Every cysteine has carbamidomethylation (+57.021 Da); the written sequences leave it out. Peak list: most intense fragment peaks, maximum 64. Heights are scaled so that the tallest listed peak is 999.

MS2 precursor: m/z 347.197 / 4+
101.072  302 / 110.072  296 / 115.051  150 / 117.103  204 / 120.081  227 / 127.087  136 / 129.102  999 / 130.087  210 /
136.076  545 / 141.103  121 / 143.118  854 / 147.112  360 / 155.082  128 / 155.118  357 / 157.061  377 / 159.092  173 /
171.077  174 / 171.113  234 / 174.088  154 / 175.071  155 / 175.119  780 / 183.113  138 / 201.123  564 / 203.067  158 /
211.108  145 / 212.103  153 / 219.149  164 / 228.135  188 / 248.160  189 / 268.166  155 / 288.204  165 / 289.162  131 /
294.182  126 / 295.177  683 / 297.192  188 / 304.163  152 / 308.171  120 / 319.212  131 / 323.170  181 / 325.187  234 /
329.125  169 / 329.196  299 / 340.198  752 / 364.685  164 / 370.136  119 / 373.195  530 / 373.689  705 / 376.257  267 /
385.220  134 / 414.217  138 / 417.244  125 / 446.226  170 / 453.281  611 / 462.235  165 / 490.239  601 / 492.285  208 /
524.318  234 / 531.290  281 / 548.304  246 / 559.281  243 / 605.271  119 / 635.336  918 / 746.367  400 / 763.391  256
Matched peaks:
147.112,y1
248.160,y2
376.257,y3
548.304,y5
635.336,y6
763.391,y7
340.198,b4
453.281,b5
524.318,b6
129.102,y1-H2O
130.087,y1-NH3
746.367,y7-NH3
373.195,y7-H2O++
373.689,y7-NH3++
323.170,b4-NH3
212.103,internal GPG
268.166,internal PGL
325.187,internal GPGL
101.072,imm(Q)
Candidate: KGPGLAVQSGDKTK
ID confidence: very strong
Chemical formula: C59H104N18O20
Explained intensity: 41%

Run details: Organism of origin: Homo sapiens. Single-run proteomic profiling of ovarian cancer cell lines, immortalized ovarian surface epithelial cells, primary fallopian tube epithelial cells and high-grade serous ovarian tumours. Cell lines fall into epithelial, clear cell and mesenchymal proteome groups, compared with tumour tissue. For digestion, trypsin was used. Peptides were fragmented with HCD.